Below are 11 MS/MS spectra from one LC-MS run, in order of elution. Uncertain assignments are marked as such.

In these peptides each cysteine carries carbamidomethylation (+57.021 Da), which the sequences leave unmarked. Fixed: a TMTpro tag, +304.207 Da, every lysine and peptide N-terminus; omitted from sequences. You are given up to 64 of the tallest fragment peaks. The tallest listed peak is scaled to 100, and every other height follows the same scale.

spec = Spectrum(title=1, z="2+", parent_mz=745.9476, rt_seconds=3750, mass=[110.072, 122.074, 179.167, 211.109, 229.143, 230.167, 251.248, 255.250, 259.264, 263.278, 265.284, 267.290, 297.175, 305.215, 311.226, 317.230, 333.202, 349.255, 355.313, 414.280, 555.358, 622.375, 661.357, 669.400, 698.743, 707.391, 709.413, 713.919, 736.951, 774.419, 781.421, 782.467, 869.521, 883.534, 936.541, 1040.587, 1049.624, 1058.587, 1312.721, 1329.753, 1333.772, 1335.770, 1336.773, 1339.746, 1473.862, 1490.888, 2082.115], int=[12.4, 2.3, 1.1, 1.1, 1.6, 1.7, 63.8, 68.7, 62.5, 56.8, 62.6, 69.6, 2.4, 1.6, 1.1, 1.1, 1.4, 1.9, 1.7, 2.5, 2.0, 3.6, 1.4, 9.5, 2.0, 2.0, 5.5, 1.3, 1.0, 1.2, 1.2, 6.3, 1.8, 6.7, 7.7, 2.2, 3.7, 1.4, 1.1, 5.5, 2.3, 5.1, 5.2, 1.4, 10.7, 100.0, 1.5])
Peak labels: 622.375 y3+ +GNK, 709.413 y4+ +S, 936.541 y6+ +NL, 1049.624 y7+ +L, 555.358 b2+ +HL, 669.400 b3+ +N, 869.521 b5+ +LS, 1040.587 b7+ +GN, 414.280 a1+, 736.951 precursor-H2O++, 1490.888 precursor+, 110.072 immonium H, 305.215 tag ion
Candidates:
1. HLNLSGNK (high)
Calculated mass: 1489.8862 Da | Cleavages seen: 6 of 7 | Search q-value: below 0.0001

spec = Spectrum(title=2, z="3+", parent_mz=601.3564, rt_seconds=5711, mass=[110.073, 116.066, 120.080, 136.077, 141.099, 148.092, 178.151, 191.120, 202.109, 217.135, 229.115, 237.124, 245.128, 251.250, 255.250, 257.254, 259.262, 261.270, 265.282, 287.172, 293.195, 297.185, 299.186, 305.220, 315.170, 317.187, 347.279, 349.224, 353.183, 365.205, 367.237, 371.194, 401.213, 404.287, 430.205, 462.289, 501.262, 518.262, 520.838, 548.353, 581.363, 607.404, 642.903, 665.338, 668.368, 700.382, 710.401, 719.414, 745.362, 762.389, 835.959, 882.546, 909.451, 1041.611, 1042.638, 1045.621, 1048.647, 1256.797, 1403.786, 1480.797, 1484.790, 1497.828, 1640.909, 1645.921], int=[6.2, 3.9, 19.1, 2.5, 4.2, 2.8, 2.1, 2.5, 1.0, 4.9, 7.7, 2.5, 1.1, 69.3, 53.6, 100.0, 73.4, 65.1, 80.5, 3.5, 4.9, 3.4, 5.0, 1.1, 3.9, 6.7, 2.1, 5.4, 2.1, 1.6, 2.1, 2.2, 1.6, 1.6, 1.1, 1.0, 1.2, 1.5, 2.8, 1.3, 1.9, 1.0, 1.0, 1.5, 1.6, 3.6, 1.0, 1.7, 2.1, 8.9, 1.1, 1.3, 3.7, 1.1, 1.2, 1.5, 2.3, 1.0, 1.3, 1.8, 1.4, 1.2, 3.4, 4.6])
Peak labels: 518.262 y5+, 665.338 y6+ +F, 762.389 y7+ +P, 909.451 y8+ +F, 404.287 b1+ +V, 520.838 b4++ +GKF, 642.903 b6++ +PF, 245.128 y2-NH3+, 430.205 y4-NH3+, 745.362 y7-NH3+, 120.080 immonium F
Candidates:
1. VGKFPFAANSR (high)
Calculated mass: 1801.0496 Da | Cleavages seen: 5 of 10 | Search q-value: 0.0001

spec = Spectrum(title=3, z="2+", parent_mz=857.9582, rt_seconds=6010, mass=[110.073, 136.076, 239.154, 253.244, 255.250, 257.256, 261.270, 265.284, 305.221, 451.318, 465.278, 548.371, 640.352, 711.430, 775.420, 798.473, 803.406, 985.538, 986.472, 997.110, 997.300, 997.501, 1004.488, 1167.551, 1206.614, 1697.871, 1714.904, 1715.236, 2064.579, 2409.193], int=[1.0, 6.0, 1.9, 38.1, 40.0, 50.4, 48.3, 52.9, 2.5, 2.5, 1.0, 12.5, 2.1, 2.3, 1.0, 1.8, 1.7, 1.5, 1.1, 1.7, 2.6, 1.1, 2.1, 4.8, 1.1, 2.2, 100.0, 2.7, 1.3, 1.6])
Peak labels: 451.318 y1+ +K, 548.371 y2+ +P, 711.430 y3+ +Y, 798.473 y4+ +S, 640.352 b3+ +GMF, 803.406 b4+ +Y, 1004.488 b6+ +NS, 1167.551 b7+ +Y, 986.472 b6-H2O+, 465.278 a2+, 1714.904 precursor+, 136.076 immonium Y
Candidates:
1. GMFYNSYPK (high)
Calculated mass: 1713.9046 Da | Cleavages seen: 6 of 8 | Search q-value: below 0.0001

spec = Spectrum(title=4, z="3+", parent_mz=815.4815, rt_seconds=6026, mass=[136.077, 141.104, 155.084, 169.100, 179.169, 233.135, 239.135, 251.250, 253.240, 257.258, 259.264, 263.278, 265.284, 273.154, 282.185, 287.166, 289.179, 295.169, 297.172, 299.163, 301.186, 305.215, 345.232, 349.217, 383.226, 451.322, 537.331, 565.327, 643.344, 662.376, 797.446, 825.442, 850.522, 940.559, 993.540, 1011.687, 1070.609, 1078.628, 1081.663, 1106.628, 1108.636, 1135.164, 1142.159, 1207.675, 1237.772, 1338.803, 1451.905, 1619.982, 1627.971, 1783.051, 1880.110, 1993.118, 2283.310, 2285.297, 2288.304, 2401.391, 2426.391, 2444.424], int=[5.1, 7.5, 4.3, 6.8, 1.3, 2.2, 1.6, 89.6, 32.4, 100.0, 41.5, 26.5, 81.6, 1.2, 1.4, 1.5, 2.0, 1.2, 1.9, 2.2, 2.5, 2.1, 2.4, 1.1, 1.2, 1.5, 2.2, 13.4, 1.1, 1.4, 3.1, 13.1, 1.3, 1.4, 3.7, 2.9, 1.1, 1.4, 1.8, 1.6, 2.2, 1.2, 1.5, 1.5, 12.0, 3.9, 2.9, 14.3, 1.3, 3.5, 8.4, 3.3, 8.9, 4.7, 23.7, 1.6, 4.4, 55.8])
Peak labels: 451.322 y1+ +K, 1011.687 y3+ +QK, 1237.772 y5+ +PE, 1338.803 y6+ +T, 1451.905 y7+ +L, 1619.982 y9+ +PA, 1783.051 y10+ +Y, 1880.110 y11+ +P, 940.559 y11++, 565.327 b2+ +PY, 662.376 b3+ +P, 825.442 b4+ +Y, 993.540 b6+ +PA, 1106.628 b7+ +L, 1207.675 b8+ +T, 537.331 a2+, 797.446 a4+, 1078.628 a7+, 2444.424 precursor+, 136.077 immonium Y, 305.215 tag ion
Candidates:
1. PYPYPALTPEQKK (high)
Calculated mass: 2443.4297 Da | Cleavages seen: 8 of 12 | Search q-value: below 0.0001 | Protein match: Fructose-bisphosphate aldolase (Aldoa, A0A061IB69) | Location: 56-68

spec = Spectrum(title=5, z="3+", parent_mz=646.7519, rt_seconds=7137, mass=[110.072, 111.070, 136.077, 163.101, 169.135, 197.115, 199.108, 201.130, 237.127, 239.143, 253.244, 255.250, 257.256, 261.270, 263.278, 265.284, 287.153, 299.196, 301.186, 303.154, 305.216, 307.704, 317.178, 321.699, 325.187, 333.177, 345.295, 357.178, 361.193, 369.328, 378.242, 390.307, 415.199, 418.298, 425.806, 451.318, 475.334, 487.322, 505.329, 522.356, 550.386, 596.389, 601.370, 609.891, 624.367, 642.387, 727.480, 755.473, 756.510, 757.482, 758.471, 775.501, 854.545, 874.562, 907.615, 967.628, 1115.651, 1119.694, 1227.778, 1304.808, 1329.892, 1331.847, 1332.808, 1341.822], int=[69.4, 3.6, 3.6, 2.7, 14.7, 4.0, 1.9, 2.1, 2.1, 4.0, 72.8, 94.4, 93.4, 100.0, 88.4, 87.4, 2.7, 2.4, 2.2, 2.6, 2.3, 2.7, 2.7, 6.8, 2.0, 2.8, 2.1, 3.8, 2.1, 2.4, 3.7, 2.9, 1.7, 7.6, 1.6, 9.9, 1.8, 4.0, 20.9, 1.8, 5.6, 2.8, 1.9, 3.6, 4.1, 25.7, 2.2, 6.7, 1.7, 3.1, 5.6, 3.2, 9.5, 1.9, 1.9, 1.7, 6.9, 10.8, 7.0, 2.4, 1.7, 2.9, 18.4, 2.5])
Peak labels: 451.318 y1+ +K, 550.386 y2+ +V, 775.501 y4+ +QP, 874.562 y5+ +V, 418.298 b1+ +I, 505.329 b2+ +S, 642.387 b3+ +H, 321.699 b3++, 755.473 b4+ +L, 378.242 b4++, 854.545 b5+ +V, 967.628 b6+ +L, 758.471 y4-NH3+, 487.322 b2-H2O+, 624.367 b3-H2O+, 390.307 a1+, 727.480 a4+, 325.187 int. PVQ, 110.072 immonium H, 305.216 tag ion
Candidates:
1. ISHLVLPVQPVK (very high)
Calculated mass: 1937.2323 Da | Cleavages seen: 10 of 11 | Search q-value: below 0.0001 | Protein match: Torsin-1A-interacting protein 1 (LOC100755074, G3H7J2) | Location: 459-470

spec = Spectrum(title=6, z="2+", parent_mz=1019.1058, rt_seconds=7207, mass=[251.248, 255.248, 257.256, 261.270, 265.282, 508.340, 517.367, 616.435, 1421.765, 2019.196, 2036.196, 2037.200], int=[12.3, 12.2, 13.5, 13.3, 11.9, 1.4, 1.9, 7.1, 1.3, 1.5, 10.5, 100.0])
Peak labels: 508.340 y2+ +GK, 1421.765 y11+, 517.367 b2+ +LV, 616.435 b3+ +V, 2037.200 precursor+
Candidates:
1. LVVPASQCGSLIGK (low)

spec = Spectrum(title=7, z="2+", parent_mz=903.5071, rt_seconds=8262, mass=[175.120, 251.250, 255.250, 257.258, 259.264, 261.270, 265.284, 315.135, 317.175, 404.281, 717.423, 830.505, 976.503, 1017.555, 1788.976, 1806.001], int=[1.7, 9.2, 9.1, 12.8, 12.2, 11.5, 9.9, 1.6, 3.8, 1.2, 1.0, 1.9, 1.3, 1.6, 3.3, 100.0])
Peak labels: 175.120 y1+ +R, 976.503 y8+, 404.281 b1+ +V, 717.423 b4+ +NQA, 830.505 b5+ +I, 1806.001 precursor+
Candidates:
1. VNQAIWLLCTGAR (high)
Calculated mass: 1804.9943 Da | Cleavages seen: 4 of 12 | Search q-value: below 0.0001 | Protein match: Small ribosomal subunit protein uS7 (Rps5, A0A061HTF9) | Location: 147-159

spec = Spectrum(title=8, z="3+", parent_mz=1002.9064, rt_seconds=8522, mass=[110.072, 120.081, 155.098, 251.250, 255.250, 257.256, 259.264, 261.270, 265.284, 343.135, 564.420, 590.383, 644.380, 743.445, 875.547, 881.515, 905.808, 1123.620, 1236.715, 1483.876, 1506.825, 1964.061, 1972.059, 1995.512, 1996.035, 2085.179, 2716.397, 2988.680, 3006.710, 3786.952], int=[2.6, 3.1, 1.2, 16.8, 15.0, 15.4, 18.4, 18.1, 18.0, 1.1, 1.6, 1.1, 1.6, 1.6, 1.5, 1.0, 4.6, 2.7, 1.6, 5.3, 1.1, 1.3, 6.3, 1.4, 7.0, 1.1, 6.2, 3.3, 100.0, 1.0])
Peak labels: 644.380 y9++, 1483.876 y11+ +PV, 590.383 b3+ +TAI, 881.515 b6+ +GSF, 1123.620 b9+ +NGA, 1236.715 b10+ +L, 1972.059 b17+, 2085.179 b18+ +L, 1506.825 b13-NH3+, 110.072 immonium H, 120.081 immonium F
Candidates:
1. TAIGSFNGALSTVPVHDLGTTVIK (high)
Calculated mass: 3005.7047 Da | Cleavages seen: 8 of 23 | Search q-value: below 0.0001

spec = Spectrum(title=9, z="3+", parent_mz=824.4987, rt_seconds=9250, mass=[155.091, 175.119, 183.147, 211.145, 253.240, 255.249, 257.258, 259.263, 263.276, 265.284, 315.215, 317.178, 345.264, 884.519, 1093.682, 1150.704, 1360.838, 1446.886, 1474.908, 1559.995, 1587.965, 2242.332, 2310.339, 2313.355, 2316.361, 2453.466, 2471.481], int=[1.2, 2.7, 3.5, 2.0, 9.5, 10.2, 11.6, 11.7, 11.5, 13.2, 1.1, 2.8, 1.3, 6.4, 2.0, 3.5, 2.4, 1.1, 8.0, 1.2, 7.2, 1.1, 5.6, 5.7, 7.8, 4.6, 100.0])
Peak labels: 175.119 y1+ +R, 884.519 y8+, 1093.682 b5+, 1150.704 b6+ +G, 1360.838 b8+ +PL, 1587.965 b10+ +NI, 2471.481 precursor+
Candidates:
1. KEGGLGPLNIPLLADVTR (high)
Calculated mass: 2470.4768 Da | Cleavages seen: 5 of 17 | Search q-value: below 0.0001

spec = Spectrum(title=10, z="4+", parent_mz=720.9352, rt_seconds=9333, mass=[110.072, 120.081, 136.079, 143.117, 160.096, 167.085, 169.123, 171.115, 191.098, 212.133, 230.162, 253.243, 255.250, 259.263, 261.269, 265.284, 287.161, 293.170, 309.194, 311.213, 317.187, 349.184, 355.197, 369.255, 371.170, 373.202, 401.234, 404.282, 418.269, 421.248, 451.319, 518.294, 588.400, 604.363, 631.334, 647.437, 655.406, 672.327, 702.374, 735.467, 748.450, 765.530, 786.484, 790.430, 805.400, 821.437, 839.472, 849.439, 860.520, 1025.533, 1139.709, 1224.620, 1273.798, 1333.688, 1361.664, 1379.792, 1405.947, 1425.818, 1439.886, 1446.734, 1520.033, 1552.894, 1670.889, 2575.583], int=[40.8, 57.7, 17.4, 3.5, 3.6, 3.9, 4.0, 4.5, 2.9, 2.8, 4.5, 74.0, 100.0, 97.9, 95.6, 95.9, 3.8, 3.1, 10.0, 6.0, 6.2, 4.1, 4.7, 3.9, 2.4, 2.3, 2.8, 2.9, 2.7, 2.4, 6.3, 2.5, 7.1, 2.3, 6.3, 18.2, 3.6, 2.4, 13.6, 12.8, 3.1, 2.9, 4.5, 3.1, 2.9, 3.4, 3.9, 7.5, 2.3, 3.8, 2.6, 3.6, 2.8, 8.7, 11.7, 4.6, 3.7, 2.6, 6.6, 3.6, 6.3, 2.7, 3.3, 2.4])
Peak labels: 451.319 y1+ +K, 647.437 y3+ +PV, 1520.033 y8+, 631.334 b3+ +DPN, 702.374 b4+ +A, 849.439 b5+ +F, 1224.620 b8+ +LFD, 1361.664 b9+ +H, 588.400 y5-NH3++, 672.327 b9-H2O++, 1670.889 b12-H2O+, 1333.688 a9+, 110.072 immonium H, 120.081 immonium F
Candidates:
1. DPNAFLFDHLLTLKPVK (high)
Calculated mass: 2879.7095 Da | Cleavages seen: 7 of 16 | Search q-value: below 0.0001 | Protein match: Eukaryotic translation initiation factor 3 subunit M (Eif3m, G3GZB1) | Location: 214-230

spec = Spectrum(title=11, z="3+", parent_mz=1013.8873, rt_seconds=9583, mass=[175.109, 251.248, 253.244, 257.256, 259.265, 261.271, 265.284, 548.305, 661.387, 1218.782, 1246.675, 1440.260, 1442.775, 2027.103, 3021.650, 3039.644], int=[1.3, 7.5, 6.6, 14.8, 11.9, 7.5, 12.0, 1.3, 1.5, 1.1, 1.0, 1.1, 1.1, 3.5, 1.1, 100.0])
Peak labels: 1218.782 y8+, 1246.675 y20++, 548.305 b2+ +QD, 661.387 b3+ +L, 3039.644 precursor+
Candidates:
1. QDLPNAMAISEMTDKLGLQSLR (low)

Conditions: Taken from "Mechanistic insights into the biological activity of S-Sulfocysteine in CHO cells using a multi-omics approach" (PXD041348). The origin of the sample is Cricetulus griseus. Sample conditions: run type: fraction series; strain: CHO-K1 GS; material: cells; extract: tryptic peptides, high pH reversed-phase fraction; fraction: fraction 4. Proteins were subjected to digestion with trypsin. MS/MS acquired on timsTOF Pro.